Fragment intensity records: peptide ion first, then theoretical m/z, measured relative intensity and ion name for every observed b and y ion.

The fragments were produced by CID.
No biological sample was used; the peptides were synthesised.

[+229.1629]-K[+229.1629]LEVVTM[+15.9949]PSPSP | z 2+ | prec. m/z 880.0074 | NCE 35
	300.155, 80 (y3)
	387.187, 10 (y4)
	484.240, 180 (y5)
	564.873, 70 (b6^2)
	587.428, 30 (b1)
	631.276, 30 (y6)
	638.391, 310 (b7^2)
	686.917, 30 (b8^2)
	700.512, 20 (b2)
	730.433, 689 (b9^2)
	732.323, 40 (y7)
	778.960, 50 (b10^2)
	822.476, 999 (b11^2)
	829.555, 90 (b3)
	831.392, 40 (y8)
	928.623, 110 (b4)
	930.460, 10 (y9)
	1027.692, 230 (b5)
	1128.739, 140 (b6)
	1275.775, 480 (b7)
	1459.859, 170 (b9)

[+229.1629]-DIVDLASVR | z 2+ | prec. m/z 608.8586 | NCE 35
	175.119, 30 (y1)
	273.174, 20 (y5^2)
	274.187, 20 (y2)
	345.197, 160 (b1)
	361.219, 10 (y3)
	432.257, 40 (y4)
	458.281, 130 (b2)
	545.341, 999 (y5)
	557.350, 170 (b3)
	660.367, 140 (y6)
	672.377, 929 (b4)
	759.436, 70 (y7)
	785.461, 80 (b5)
	856.498, 60 (b6)
	872.520, 110 (y8)
	943.530, 40 (b7)
	1042.598, 60 (b8)

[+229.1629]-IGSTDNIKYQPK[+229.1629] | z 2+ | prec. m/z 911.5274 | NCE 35
	343.254, 250 (b1)
	376.276, 999 (y1)
	400.276, 250 (b2)
	473.328, 559 (y2)
	487.308, 80 (b3)
	503.318, 60 (y6^2)
	529.806, 100 (b8^2)
	560.340, 90 (y7^2)
	588.355, 470 (b4)
	601.387, 90 (y3)
	611.337, 90 (b9^2)
	617.853, 280 (y8^2)
	668.377, 180 (y9^2)
	675.367, 270 (b10^2)
	703.382, 260 (b5)
	711.893, 120 (y10^2)
	723.893, 330 (b11^2)
	740.404, 230 (y11^2)
	764.450, 160 (y4)
	817.425, 320 (b6)
	892.545, 490 (y5)
	930.509, 70 (b7)
	1005.629, 110 (y6)
	1058.604, 60 (b8)
	1119.672, 210 (y7)
	1221.668, 90 (b9)
	1234.699, 699 (y8)
	1335.747, 30 (y9)
	1349.726, 619 (b10)
	1422.779, 140 (y10)
	1446.779, 390 (b11)
	1479.800, 200 (y11)

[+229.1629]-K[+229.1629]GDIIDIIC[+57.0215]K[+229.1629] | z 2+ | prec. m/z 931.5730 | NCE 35
	376.276, 573 (y1)
	493.326, 27 (b5^2)
	536.306, 280 (y2)
	550.839, 240 (b6^2)
	587.428, 133 (b1)
	638.363, 13 (y9^2)
	644.450, 53 (b2)
	649.390, 173 (y3)
	663.924, 40 (b8^2)
	743.939, 40 (b9^2)
	759.477, 626 (b3)
	762.474, 693 (y4)
	872.561, 173 (b4)
	877.501, 386 (y5)
	985.645, 93 (b5)
	990.586, 53 (y6)
	1100.672, 999 (b6)
	1103.670, 613 (y7)
	1213.756, 253 (b7)
	1218.697, 67 (y8)
	1275.718, 226 (y9)
	1326.840, 253 (b8)
	1486.870, 67 (b9)

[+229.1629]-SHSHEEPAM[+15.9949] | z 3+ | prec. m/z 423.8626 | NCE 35
	166.053, 180 (y1)
	237.090, 10 (y2)
	334.143, 50 (y3)
	404.201, 30 (b5^2)
	408.663, 20 (y7^2)
	468.722, 190 (b6^2)
	517.249, 50 (b7^2)
	552.767, 999 (b8^2)

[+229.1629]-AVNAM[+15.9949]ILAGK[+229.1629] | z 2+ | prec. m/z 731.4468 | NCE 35
	301.207, 470 (b1)
	376.276, 290 (y1)
	400.276, 559 (b2)
	433.297, 999 (y2)
	474.791, 20 (y7^2)
	504.334, 999 (y3)
	514.319, 509 (b3)
	531.813, 10 (y8^2)
	585.356, 619 (b4)
	617.418, 909 (y4)
	845.475, 430 (b6)
	877.538, 220 (y6)
	948.575, 210 (y7)
	958.559, 450 (b7)
	1029.596, 599 (b8)
	1062.618, 569 (y8)
	1086.618, 160 (b9)
	1161.686, 270 (y9)

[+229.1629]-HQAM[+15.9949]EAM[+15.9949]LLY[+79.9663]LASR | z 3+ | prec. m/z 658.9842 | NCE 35
	248.147, 50 (b2^2)
	262.151, 90 (y2)
	283.666, 50 (b3^2)
	333.188, 60 (y3)
	345.155, 30 (y5^2)
	357.184, 80 (b4^2)
	367.229, 50 (b1)
	401.697, 30 (y6^2)
	421.705, 140 (b5^2)
	446.272, 140 (y4)
	457.224, 460 (b6^2)
	458.239, 150 (y7^2)
	495.288, 50 (b2)
	530.741, 999 (b7^2)
	531.756, 220 (y8^2)
	566.325, 100 (b3)
	567.275, 70 (y9^2)
	587.283, 619 (b8^2)
	631.796, 340 (y10^2)
	643.825, 190 (b9^2)
	689.302, 460 (y5)
	705.314, 50 (y11^2)
	713.360, 50 (b4)
	740.832, 20 (y12^2)
	765.340, 300 (b10^2)
	802.386, 380 (y6)
	804.862, 50 (y13^2)
	821.882, 160 (b11^2)
	842.403, 90 (b5)
	857.401, 210 (b12^2)
	900.917, 70 (b13^2)
	913.440, 100 (b6)
	915.470, 320 (y7)
	1060.475, 50 (b7)
	1062.505, 170 (y8)
	1133.542, 30 (y9)
	1173.559, 20 (b8)

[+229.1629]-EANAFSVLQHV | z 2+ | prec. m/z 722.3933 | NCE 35
	255.145, 250 (y2)
	359.213, 52 (b1)
	383.204, 31 (y3)
	415.232, 21 (y7^2)
	430.250, 31 (b2)
	496.288, 94 (y4)
	543.291, 10 (y10^2)
	544.293, 52 (b3)
	595.356, 42 (y5)
	615.330, 187 (b4)
	663.854, 968 (b10^2)
	682.388, 62 (y6)
	762.398, 156 (b5)
	829.457, 21 (y7)
	849.430, 177 (b6)
	900.494, 21 (y8)
	948.499, 395 (b7)
	1014.537, 21 (y9)
	1061.583, 520 (b8)
	1085.574, 42 (y10)
	1189.641, 999 (b9)

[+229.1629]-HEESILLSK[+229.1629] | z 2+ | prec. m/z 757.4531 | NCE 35
	345.242, 40 (y4^2)
	367.229, 480 (b1)
	376.276, 999 (y1)
	401.784, 30 (y5^2)
	413.219, 20 (b5^2)
	445.300, 70 (y6^2)
	463.308, 739 (y2)
	469.761, 30 (b6^2)
	496.272, 310 (b2)
	569.819, 30 (b8^2)
	574.342, 20 (y8^2)
	576.392, 649 (y3)
	625.314, 619 (b3)
	689.476, 759 (y4)
	712.346, 350 (b4)
	802.560, 250 (y5)
	825.430, 470 (b5)
	889.592, 709 (y6)
	938.514, 629 (b6)
	1018.635, 619 (y7)
	1051.599, 599 (b7)
	1138.631, 200 (b8)
	1147.677, 599 (y8)